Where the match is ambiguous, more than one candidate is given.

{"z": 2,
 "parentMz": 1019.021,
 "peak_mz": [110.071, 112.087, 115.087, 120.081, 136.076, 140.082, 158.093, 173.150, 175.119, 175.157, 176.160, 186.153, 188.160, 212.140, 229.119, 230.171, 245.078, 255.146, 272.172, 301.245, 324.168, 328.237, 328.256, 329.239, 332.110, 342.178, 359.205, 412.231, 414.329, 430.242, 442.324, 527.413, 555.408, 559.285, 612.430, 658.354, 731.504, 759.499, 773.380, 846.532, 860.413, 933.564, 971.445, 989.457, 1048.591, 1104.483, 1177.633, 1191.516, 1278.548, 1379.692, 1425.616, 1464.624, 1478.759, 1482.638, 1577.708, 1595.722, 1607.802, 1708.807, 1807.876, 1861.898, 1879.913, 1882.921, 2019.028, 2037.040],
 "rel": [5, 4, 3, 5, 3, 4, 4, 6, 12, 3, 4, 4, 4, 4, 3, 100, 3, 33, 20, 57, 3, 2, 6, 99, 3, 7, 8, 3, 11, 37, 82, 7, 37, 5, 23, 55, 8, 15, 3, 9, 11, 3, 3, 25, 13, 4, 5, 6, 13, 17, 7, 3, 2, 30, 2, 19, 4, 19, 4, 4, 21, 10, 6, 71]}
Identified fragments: 112.087 -> imm R-NH3 | 120.081 -> imm F | 158.093 -> y1-NH3 | 175.119 -> y1 | 229.119 -> int VE | 230.171 -> whole tag | 245.078 -> int DE | 255.146 -> y2-NH3 | 272.172 -> y2 | 301.245 -> a1 | 329.239 -> b1 | 332.110 -> int SDE | 342.178 -> y3-NH3 | 359.205 -> y3 | 412.231 -> y4-H2O | 414.329 -> a2 | 430.242 -> y4 | 442.324 -> b2 | 527.413 -> a3 | 555.408 -> b3 | 559.285 -> y5 | 612.430 -> b4 | 658.354 -> y6 | 731.504 -> a5 | 759.499 -> b5 | 773.380 -> y7 | 846.532 -> b6 | 860.413 -> y8 | 933.564 -> b7 | 971.445 -> y9-H2O | 989.457 -> y9 | 1048.591 -> b8 | 1104.483 -> y10 | 1177.633 -> b9 | 1191.516 -> y11 | 1278.548 -> y12 | 1379.692 -> b11 | 1425.616 -> y13 | 1464.624 -> y14-H2O | 1478.759 -> b12 | 1482.638 -> y14 | 1577.708 -> y15-H2O | 1595.722 -> y15 | 1607.802 -> b13 | 1708.807 -> y16 | 2037.040 -> precursor
Possible sequences:
1. (+229.16)-VLLGFSSDESDVEASPR	firm, 99%
Modified residues: a TMT 6/10/11-plex tag on the N-terminus | Theoretical neutral mass: 2036.0265 Da | Matched intensity: 90% | Cleavages seen: 16 of 16 | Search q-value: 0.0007 | Source protein: Inner nuclear membrane protein Man1 (LEMD3, Q9Y2U8) | Protein's organism: Homo sapiens

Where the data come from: Organism of origin: Homo sapiens. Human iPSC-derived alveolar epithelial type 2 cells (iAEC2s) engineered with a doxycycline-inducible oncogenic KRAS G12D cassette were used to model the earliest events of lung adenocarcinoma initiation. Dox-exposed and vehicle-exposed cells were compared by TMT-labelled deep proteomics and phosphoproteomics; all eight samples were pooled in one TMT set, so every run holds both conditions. Sample conditions: strain: iPSC line with NKX2-1 GFP and SFTPC tdTomato reporters; material: iPSC-derived alveolar epithelial type 2 cells; genotype: doxycycline-inducible KRAS G12D in AAVS1; extract: whole proteome; tmt mix: doxycycline vs vehicle. Digest: trypsin. For these measurements the instrument was Q Exactive HF-X. These are deconvoluted peaks, so an ion of higher charge, the precursor included, can appear at its 1+ m/z.